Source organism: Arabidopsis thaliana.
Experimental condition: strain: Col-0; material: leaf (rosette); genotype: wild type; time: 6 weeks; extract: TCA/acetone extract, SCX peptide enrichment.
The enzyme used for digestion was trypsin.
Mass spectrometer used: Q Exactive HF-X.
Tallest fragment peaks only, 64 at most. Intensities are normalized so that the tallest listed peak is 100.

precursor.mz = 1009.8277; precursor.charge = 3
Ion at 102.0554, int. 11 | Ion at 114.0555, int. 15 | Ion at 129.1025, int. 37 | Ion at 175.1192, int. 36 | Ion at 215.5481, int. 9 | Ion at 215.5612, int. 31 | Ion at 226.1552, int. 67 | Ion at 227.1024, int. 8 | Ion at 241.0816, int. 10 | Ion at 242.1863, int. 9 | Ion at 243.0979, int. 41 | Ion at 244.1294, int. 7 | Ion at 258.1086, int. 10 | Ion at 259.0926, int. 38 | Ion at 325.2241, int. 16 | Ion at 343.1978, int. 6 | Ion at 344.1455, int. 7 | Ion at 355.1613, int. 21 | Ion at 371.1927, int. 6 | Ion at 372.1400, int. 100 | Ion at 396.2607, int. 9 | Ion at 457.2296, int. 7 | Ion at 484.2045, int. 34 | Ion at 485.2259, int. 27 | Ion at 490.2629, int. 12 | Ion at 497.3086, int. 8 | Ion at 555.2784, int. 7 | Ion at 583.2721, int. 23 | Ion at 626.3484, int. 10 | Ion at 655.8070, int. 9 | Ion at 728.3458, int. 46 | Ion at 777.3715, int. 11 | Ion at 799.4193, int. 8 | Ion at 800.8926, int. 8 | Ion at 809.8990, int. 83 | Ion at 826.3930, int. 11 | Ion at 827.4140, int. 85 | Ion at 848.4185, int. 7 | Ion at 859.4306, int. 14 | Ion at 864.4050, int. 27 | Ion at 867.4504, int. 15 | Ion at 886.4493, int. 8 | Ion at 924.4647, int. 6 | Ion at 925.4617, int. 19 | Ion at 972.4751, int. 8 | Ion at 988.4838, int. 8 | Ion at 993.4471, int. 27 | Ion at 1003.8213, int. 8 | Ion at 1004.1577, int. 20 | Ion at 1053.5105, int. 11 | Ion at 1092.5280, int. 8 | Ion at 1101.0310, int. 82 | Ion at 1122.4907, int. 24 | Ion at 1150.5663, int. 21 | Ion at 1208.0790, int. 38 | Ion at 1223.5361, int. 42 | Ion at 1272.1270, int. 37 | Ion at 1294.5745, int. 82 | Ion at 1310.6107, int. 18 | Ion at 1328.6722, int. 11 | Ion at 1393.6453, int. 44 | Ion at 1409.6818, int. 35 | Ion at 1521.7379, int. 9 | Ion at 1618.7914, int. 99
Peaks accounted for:
ion	m/z
immonium E	102.0554
y1	175.1192
int PK	226.1552
int PE	227.1024
int EE-H2O	241.0816
int IK	242.1863
int EQ	258.1086
int EE	259.0926
int VPK	325.2241
int PEQ	355.1613
int PKVA	396.2607
int PEQE	484.2045
y4	490.2629
int PKVAT	497.3086
int PEQEV	583.2721
int PKVATE	626.3484
b11^2	655.8070
y7	777.3715
y15-H2O^2	800.8926
y15^2	809.8990
b7	827.4140
y16^2	859.4306
y8	864.4050
b15^2	867.4504
b8	924.4647
y9	993.4471
p-H2O^3	1003.8213
p-NH3^3	1004.1577
b9	1053.5105
y20-NH3^2	1092.5280
y20^2	1101.0310
y10	1122.4907
y21^2	1150.5663
y11	1223.5361
y12	1294.5745
b11	1310.6107
y13	1393.6453
b12	1409.6818
y14	1521.7379
y15	1618.7914
Leading candidate: (+43.01)-AEEIKNVPEQEVPKVATEESSAEVTDR
Match confidence: more likely than not, 75%
Also possible: none close